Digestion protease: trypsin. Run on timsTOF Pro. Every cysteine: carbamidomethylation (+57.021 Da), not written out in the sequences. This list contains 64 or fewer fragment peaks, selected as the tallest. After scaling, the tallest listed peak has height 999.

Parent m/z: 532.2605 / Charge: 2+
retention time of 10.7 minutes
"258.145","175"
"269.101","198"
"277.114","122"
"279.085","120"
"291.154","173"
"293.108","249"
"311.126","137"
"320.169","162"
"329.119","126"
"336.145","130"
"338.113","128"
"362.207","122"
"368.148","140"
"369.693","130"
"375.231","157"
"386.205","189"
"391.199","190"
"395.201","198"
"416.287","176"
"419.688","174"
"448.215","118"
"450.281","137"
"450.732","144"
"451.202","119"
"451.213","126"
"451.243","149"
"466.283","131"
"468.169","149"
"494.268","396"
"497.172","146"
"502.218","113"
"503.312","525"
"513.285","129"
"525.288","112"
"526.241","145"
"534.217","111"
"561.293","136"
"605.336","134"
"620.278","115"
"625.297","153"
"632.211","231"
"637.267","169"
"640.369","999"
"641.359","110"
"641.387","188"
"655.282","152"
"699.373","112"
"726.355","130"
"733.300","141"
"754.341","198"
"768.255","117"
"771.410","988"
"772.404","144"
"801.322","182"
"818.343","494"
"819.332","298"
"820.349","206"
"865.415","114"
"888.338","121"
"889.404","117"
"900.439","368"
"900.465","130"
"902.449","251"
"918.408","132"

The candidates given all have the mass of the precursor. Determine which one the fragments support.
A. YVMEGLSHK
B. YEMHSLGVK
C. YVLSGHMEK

B, i.e. YEMHSLGVK. Matched b and y ions: 2 for A, 9 for B and 2 for C.

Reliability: 0.99
Fragment ions: 416.287: y(4)+ | 503.312: y(5)+ | 640.369: y(6)+ | 771.410: y(7)+ | 386.205: y(7)++ | 900.465: y(8)+ | 450.732: y(8)++ | 293.108: b(2)+ | 818.343: b(7)+ | 395.201: int. HSLG